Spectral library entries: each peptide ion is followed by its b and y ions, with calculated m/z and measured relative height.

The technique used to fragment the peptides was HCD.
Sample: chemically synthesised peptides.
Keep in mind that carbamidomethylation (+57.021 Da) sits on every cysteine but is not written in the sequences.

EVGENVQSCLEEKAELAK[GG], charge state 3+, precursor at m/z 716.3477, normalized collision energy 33
229.118	20	b2
261.156	100	y1
286.140	5	b3
332.193	67	y2
415.182	5	b4
445.277	17	y3
529.225	4	b5
574.320	5	y4
628.294	6	b6
696.345	8	y11^2
760.375	5	y12^2
773.452	12	y6
809.909	6	y13^2
902.494	15	y7
1031.537	15	y8
1144.621	13	y9
1304.651	7	y10
1391.683	14	y11
1519.742	6	y12

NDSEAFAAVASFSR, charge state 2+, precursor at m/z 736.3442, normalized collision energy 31
175.119	12	y1
230.077	52	b2
262.151	9	y2
317.109	15	b3
409.219	8	y3
446.152	7	b4
496.251	25	y4
517.189	16	b5
567.289	49	y5
664.257	5	b6
666.357	46	y6
735.294	6	b7
737.394	78	y7
808.431	100	y8
955.500	97	y9
1026.537	67	y10
1155.579	22	y11
1242.611	22	y12

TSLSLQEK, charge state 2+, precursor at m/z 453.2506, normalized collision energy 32
147.113	11	y1
189.087	27	b2
276.155	14	y2
302.171	2	b3
359.211	2	y6^2
404.214	14	y3
517.298	18	y4
604.330	100	y5
717.414	47	y6
804.446	24	y7

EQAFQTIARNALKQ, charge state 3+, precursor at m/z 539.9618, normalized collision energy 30
147.076	63	y1
258.108	17	b2
275.171	34	y2
329.146	3	b3
365.222	6	y6^2
388.255	4	y3
400.741	20	y7^2
457.283	22	y8^2
476.214	2	b4
507.806	75	y9^2
571.836	80	y10^2
573.336	3	y5
615.815	2	b11^2
645.370	81	y11^2
680.888	100	y12^2
729.437	3	y6
736.404	12	b13^2
744.918	3	y13^2
800.474	13	y7
913.558	5	y8
1014.605	10	y9

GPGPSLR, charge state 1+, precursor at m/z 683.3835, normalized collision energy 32
155.081	12	b2
175.119	100	y1
396.188	13	b5
472.288	19	y4
509.272	22	b6
529.309	35	y5

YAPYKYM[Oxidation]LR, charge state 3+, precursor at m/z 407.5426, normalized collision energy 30
175.119	14	y1
235.108	36	b2
288.203	9	y2
332.160	2	b3
363.702	34	y5^2
435.238	13	y3
445.234	62	y6^2
493.760	82	y7^2
529.279	15	y8^2
598.302	100	y4
726.397	87	y5
889.460	52	y6

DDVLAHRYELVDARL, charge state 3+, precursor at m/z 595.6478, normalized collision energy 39
132.102	2	y1
231.061	42	b2
288.203	2	y2
330.130	23	b3
359.240	100	y3
443.214	2	b4
474.267	7	y4
550.262	2	b9^2
567.817	4	y9^2
573.336	7	y5
606.804	3	b10^2
636.346	10	y10^2
671.865	36	y11^2
686.420	5	y6
728.407	16	y12^2
777.941	3	y13^2
815.462	3	y7
978.525	6	y8

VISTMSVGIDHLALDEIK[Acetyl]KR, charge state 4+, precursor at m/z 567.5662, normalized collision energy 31
175.119	6	y1
213.160	22	b2
358.227	3	y5^2
415.740	1	y6^2
422.251	2	y10^3
473.319	6	y3
517.295	8	y13^3
550.318	8	y14^3
579.328	7	y15^3
586.404	3	y4
623.008	8	y16^3
632.872	21	y10^2
690.386	19	y11^2
715.446	8	y5
719.392	1	b14^2
723.396	2	y19^3
746.928	6	y12^2
775.438	100	y13^2
824.973	34	y14^2
830.473	15	y6
868.489	92	y15^2
934.009	47	y16^2
943.557	12	y7
984.533	6	y17^2
1014.594	27	y8
1028.049	3	y18^2
1127.678	10	y9
1264.737	2	y10